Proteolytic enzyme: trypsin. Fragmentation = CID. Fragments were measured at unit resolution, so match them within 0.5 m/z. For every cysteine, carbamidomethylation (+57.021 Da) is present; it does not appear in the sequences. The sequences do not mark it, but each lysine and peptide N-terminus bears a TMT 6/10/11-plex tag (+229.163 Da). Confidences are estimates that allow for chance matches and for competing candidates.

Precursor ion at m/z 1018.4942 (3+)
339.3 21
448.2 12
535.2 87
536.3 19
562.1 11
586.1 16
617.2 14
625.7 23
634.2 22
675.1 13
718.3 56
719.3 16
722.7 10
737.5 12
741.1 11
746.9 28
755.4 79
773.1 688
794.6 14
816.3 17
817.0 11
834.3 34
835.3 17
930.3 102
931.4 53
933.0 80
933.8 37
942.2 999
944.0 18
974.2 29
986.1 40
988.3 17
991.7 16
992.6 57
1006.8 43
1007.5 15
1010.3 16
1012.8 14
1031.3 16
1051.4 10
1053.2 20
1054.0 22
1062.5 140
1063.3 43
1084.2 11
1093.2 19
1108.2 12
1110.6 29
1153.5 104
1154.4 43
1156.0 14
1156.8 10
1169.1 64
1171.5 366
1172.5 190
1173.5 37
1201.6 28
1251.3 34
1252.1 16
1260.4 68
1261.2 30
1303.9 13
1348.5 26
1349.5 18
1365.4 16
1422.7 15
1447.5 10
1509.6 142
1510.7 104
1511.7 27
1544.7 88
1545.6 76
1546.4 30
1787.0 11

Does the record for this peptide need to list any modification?
Negative.

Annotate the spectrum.
535.2: y4+, 634.2: y5+ +V, 834.3: y7+ +SL, 992.6: y9+ +SA, 1544.7: y14+, 773.1: y14++, 942.2: y18++, 1062.5: y21++ +PGS, 718.3: b5+, 930.3: b7+ +PD, 1171.5: b10+ +PGS, 1509.6: b14+, 755.4: b14++, 1110.6: b21++, 933.0: y18-H2O++, 1153.5: b10-H2O+, 1348.5: b12-NH3+, 1201.6: b23-H2O++, 1251.3: b24-H2O++, 536.3: y4+ iso1, 719.3: b5+ iso1, 835.3: y7+ iso1, 931.4: b7+ iso1, 1154.4: b10-H2O+ iso1, 1172.5: b10+ iso1, 1349.5: b12-NH3+ iso1, 1510.7: b14+ iso1, 1545.6: y14+ iso1

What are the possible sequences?
VGCATPDPGSPPGSPPGWDSASLVSCLR, probability 0.99

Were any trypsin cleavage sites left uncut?
No.

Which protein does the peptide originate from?
Neuroligin 4-like (Nlgn4l, B0F2B4), residues 313 to 340 (other genes whose proteins hold it: 1).

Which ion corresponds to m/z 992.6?
Assignment for m/z 992.6: y9+, i.e. the last 9 residues (SASLVSCLR), charge 1+.

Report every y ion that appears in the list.
y4, y5, y7, y9, y14, y18 and y21.